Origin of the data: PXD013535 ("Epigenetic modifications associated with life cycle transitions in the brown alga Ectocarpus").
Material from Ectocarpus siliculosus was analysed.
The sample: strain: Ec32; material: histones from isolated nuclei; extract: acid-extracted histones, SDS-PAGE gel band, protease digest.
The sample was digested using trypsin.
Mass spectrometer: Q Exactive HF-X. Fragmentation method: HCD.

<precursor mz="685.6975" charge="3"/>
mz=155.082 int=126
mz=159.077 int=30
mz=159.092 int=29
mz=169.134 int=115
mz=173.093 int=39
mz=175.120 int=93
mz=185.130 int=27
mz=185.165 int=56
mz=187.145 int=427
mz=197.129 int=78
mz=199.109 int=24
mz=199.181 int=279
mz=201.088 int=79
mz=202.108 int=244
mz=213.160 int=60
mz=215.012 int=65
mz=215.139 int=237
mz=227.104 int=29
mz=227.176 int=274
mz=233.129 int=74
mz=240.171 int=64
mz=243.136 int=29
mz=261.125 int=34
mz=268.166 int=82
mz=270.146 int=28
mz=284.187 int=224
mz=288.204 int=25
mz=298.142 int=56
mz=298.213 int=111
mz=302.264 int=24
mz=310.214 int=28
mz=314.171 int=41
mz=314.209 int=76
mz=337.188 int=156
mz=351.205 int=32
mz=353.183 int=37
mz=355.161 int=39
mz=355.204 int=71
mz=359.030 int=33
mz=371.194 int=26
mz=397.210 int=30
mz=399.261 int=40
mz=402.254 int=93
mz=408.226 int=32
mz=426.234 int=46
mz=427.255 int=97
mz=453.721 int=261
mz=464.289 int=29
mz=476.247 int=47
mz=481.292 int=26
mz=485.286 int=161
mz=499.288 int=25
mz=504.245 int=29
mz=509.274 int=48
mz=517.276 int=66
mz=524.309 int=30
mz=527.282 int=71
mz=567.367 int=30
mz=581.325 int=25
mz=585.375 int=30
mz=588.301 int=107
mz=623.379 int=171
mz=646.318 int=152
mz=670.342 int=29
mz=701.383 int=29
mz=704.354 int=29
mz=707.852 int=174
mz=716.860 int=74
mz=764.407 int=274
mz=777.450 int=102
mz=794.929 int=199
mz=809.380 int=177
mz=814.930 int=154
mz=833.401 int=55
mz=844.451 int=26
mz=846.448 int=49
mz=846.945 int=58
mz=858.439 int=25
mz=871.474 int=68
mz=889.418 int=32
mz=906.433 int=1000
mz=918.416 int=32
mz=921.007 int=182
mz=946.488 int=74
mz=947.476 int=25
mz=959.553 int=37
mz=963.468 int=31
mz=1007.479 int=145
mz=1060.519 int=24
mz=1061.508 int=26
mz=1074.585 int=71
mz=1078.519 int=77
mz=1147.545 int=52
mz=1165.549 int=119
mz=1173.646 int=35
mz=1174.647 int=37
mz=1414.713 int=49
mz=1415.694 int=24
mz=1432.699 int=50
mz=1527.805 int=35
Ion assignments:
175.120 y1 +R
288.204 y2 +L
517.276 y4 +DN
646.318 y5 +E
809.380 y6 +Y
906.433 y7 +P
453.721 y7++
1007.479 y8 +T
504.245 y8++
1078.519 y9 +A
1165.549 y10 +S
1432.699 y13 +PGI
716.860 y13++
227.176 b2 +LL
298.213 b3 +A
427.255 b4 +E
524.309 b5 +P
623.379 b6 +V
777.450 b8 +PG
1147.545 y10-H2O
1414.713 y13-H2O
1415.694 y13-NH3
707.852 y13-H2O++
959.553 b10-H2O
199.181 a2
399.261 a4
155.082 PG internal
159.077 SA internal
169.134 PV-CO internal
173.093 AT internal
185.130 LA internal
197.129 PV internal
199.109 TP internal
201.088 AE internal
227.104 EP internal
233.129 PY-CO internal
261.125 PY internal
268.166 PGI internal
270.146 ATP internal
298.142 AEP internal
314.171 LAE internal
351.205 PVPG internal
397.210 AEPV internal
426.234 PGISA internal
464.289 PVPGI internal
527.282 PGISAT internal
Suggested sequence: LLAEPVPGISATPYEDNLR (0.99)
PTMs: none; Theoretical neutral mass: 2054.0684 Da; Mass error: +1.1 ppm; Cleavages seen: 15 of 18; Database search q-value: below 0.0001; Organism: Ectocarpus siliculosus; Measured neutral mass: 2054.071 Da; Residues the ladder does not order: P7-G8, D16-N17